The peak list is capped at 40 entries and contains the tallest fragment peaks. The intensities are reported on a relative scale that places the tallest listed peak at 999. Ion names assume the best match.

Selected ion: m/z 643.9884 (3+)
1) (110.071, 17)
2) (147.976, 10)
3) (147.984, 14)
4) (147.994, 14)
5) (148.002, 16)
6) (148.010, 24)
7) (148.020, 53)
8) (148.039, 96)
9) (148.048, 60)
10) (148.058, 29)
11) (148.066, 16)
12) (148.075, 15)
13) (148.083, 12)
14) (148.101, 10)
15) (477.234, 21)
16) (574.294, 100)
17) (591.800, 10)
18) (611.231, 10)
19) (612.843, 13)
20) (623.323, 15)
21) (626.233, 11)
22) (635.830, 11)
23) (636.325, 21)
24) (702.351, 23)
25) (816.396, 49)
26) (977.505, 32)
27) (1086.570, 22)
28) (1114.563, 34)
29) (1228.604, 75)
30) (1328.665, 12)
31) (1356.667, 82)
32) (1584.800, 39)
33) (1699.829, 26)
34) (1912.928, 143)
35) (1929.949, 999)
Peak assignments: 574.294 [y_6], 702.351 [y_7], 816.396 [y_8], 977.505 [b_8], 1114.563 [b_9], 1228.604 [b_10], 1356.667 [b_11], 1086.570 [a_9], 1328.665 [a_11], 1929.949 [prec], 110.071 [Imm-H]
First choice: LRQEIYSSHNQPSTGGR (0.90)
Elemental formula: C80H128N28O28
Calculated monoisotopic mass: 1928.9453 Da
Explained intensity: 68%
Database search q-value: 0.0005
Precursor neutral mass: 1928.943 Da

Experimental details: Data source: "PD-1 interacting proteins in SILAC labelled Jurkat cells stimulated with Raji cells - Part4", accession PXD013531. The sample was taken from Homo sapiens. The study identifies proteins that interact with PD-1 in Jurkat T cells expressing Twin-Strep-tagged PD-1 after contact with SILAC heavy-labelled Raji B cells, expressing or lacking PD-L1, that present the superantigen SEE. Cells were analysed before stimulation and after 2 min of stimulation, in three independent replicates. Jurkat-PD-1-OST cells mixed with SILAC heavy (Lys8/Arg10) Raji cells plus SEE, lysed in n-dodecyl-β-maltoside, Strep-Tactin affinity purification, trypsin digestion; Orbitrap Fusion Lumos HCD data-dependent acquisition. Conditions of this sample: strain: Jurkat T cells with heavy-labelled Raji B cells; material: PD-1-OST affinity-purified complexes from cell lysate; extract: Strep-Tactin affinity purification. The digesting enzyme was trypsin. The mass spectrometer used for acquisition was Orbitrap Fusion Lumos. Multiply charged fragments may be listed at their singly charged m/z, since the data were charge-deconvoluted.